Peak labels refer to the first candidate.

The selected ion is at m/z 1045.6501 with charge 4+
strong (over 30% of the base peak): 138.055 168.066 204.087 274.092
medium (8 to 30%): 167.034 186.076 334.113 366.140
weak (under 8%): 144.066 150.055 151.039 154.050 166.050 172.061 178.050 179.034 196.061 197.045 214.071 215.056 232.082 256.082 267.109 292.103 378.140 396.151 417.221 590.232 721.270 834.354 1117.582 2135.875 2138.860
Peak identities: no ion series assigned
Candidate: unknown
Measured neutral mass: 4178.571 Da

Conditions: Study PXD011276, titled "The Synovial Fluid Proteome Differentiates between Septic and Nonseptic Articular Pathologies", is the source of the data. Material from Equus caballus was analysed. Recorded for this sample: material: synovial fluid; health: osteoarthritis; extract: ProteoMiner low-abundance protein enrichment, on-bead tryptic digest. The proteins underwent trypsin digestion. Instrument = Q Exactive.